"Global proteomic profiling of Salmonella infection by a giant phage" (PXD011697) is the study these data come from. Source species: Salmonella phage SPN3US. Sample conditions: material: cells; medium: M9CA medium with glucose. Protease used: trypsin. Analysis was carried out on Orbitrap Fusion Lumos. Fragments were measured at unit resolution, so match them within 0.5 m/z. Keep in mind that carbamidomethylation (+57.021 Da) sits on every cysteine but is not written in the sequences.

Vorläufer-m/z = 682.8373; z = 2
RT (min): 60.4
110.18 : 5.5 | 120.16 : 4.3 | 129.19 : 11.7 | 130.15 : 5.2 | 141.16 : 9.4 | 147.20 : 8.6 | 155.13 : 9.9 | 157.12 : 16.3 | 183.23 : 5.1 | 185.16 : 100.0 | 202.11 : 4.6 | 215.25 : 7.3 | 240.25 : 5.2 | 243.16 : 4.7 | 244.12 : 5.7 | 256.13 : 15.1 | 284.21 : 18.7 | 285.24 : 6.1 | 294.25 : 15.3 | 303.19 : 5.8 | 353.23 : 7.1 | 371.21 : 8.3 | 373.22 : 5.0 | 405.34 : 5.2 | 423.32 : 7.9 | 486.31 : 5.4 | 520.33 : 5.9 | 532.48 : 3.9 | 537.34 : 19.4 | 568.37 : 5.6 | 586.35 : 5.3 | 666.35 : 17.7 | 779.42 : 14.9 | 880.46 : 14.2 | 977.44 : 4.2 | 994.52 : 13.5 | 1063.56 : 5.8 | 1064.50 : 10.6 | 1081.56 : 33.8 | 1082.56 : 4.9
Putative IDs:
- [+26.0157]-TGVSNTLENEFK: strong, 90%
Calculated mass: 1363.6620 Da; Error: -1.4 ppm; Intensity explained: 82%; Cleavages seen: 10 of 11
Labelled peaks: {"185.16": "b2", "1081.56": "y9", "537.34": "y4", "284.21": "b3", "666.35": "y5", "157.12": "a2", "294.25": "y2", "256.13": "a3", "779.42": "y6", "880.46": "y7", "994.52": "y8", "129.19": "y1-18", "1064.50": "y9-17", "147.20": "y1", "371.21": "b4", "423.32": "y3", "353.23": "b4-18", "520.33": "y4-17", "1063.56": "y9-18", "568.37": "b6-18", "586.35": "b6", "405.34": "y3-18", "1082.56": "y9 iso1", "120.16": "imm F", "977.44": "y8-17", "532.48": "y9-18^2"}